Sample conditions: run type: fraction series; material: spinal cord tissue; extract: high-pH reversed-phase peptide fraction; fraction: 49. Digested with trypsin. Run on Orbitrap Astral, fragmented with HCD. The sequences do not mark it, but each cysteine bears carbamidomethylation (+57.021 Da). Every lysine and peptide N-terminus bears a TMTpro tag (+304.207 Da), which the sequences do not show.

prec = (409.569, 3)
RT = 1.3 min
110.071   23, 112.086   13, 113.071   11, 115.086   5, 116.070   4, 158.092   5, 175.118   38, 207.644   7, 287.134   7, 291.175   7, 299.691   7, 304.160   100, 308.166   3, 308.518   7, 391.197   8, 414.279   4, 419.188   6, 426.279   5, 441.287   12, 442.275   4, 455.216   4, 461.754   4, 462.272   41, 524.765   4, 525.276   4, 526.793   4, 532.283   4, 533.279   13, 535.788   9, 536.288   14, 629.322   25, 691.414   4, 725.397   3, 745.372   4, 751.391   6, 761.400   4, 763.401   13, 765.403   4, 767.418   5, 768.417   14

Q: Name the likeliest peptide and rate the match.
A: HRPLDER (99%)

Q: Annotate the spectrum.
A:
175.12 y1
304.16 y2
419.19 y3
629.32 y5
442.28 b1
299.69 b2(2+)
462.27 b5(2+)
526.79 b6(2+)
158.09 y1-17
287.13 y2-17
767.42 y6-18
291.18 b2-17(2+)
414.28 a1
455.22 int PLDE
110.07 imm. H
112.09 imm. R-17

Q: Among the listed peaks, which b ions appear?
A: b1, b2, b5 and b6.